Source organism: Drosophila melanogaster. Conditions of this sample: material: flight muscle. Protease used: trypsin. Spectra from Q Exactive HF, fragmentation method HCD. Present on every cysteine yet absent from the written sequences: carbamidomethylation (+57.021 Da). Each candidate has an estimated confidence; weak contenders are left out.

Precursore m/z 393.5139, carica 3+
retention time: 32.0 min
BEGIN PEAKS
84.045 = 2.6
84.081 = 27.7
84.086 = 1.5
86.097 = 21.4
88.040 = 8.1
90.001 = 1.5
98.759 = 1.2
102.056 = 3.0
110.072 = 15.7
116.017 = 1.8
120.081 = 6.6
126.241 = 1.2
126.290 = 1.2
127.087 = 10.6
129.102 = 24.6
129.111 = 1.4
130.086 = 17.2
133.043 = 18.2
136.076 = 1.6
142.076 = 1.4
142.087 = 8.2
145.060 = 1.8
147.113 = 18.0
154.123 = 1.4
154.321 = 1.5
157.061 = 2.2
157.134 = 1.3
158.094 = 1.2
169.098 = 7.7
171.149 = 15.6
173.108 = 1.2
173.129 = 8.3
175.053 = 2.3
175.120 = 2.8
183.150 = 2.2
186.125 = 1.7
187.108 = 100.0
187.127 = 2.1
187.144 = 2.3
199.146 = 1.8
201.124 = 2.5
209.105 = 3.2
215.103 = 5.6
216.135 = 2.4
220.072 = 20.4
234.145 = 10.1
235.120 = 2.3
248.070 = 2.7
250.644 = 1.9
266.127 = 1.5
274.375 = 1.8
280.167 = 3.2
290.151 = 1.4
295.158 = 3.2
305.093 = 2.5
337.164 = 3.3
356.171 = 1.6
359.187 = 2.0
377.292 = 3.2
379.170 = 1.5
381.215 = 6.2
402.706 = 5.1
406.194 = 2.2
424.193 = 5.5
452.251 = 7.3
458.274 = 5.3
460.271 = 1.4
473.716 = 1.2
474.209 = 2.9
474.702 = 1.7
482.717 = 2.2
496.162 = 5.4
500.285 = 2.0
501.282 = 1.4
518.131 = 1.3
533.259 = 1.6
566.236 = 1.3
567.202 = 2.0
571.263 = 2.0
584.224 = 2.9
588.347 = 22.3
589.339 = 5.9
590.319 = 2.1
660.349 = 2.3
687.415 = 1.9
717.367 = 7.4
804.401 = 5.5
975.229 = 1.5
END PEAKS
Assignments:
ion	m/z
y(1)	147.113
y(2)	234.145
y(3)	381.215
y(4)	452.251
y(5)++	295.158
y(6)	660.349
y(7)	717.367
y(7)++	359.187
y(8)	804.401
y(8)++	402.706
y(9)++	482.717
b(2)	215.103
y(1)-H2O	129.102
y(1)-NH3	130.086
y(2)-H2O	216.135
y(9)-H2O++	473.716
y(9)-NH3++	474.209
a(1)	88.040
a(2)	187.108
internal-SG	145.060
internal-AH	209.105
internal-CS	248.070
internal-GAH	266.127
internal-CSG	305.093
internal-GAHA	337.164
internal-HAF	356.171
K-NH3 immonium	84.081
H immonium	110.072
F immonium	120.081
C(cam) immonium	133.043
Shortlist: {"DVCSGAHAFSK": "near certain, 99%"}
Chemical formula: C49H75N15O17S; Monoisotopic mass: 1177.5186 Da; Precursor mass error: +1.1 ppm; Matched intensity: 59%; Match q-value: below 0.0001; Neutral mass: 1177.520 Da; Order not fixed by the main ion series: D1-V2